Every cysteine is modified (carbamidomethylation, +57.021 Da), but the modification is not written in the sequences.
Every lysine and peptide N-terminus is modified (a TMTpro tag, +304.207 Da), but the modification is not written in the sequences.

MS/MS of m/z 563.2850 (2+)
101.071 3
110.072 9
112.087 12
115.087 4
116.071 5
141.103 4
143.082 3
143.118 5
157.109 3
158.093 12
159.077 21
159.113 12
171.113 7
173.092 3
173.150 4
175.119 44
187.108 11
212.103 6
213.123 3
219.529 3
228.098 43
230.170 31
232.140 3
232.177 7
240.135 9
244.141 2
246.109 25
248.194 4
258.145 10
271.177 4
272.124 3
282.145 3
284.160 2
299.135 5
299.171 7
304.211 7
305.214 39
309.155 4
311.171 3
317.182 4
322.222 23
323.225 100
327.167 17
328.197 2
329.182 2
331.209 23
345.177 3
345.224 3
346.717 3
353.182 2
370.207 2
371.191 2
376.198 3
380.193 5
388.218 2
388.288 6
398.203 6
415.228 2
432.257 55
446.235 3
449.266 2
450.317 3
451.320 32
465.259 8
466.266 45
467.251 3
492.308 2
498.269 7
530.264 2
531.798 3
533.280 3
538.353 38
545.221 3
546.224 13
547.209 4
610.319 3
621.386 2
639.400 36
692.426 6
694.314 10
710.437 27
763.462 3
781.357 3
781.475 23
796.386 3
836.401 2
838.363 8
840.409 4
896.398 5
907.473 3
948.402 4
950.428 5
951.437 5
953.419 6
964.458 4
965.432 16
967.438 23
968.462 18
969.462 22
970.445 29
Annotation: 112.087 -> immonium R-17, 157.109 -> y1-18, 158.093 -> y1-17, 175.119 -> y1, 271.177 -> y2-17, 305.214 -> cleaved tag, 328.197 -> y3-17, 345.224 -> y3, 415.228 -> y4-17, 432.257 -> y4, 530.264 -> y5-17, 694.314 -> b3, 781.357 -> b4, 838.363 -> b5
Suggested sequence: CNDSGIR
Chance of being right: 90%
Precursor error: -1.3 ppm
Intensity explained: 18%
Cleavages seen: 4 of 6
Measured neutral mass: 1124.555 Da

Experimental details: Sample organism: Arabidopsis thaliana. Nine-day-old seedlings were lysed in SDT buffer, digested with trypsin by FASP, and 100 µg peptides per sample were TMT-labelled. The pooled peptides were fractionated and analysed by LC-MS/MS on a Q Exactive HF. Experimental condition: material: seedlings; medium: MS solid medium. The peptides result from digestion with trypsin. Acquisition details: instrument Q Exactive HF, fragmentation HCD.